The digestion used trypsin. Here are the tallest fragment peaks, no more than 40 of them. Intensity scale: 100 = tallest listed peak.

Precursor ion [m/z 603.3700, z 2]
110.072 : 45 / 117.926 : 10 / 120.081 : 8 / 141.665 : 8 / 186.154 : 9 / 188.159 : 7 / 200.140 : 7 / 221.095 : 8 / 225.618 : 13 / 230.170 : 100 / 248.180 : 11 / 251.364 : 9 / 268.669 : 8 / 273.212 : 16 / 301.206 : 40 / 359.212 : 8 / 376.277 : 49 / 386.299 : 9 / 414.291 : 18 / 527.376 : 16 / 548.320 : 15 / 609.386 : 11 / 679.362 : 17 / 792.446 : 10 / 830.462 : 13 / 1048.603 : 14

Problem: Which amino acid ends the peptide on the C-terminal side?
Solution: Lysine, K.

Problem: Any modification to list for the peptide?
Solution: Yes - a TMT 6/10/11-plex tag on the N-terminus and a TMT 6/10/11-plex tag on K7.

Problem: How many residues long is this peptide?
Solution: Length: 7 residues.

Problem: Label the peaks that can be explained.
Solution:
* 230.170 = intact tag
* 376.277 = y_1
* 301.206 = b_1
* 414.291 = b_2
* 679.362 = y_4
* 273.212 = a_1
* 527.376 = b_3
* 548.320 = y_3
* 830.462 = b_6
* 792.446 = y_5
* 386.299 = a_2

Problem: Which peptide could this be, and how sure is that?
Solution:
- [TMT6plex]-AILMGDK[TMT6plex]	0.95

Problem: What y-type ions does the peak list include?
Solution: y1, y3, y4 and y5.

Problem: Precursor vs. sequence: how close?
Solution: A theoretical m/z of 603.3700 puts the error at -0.1 ppm.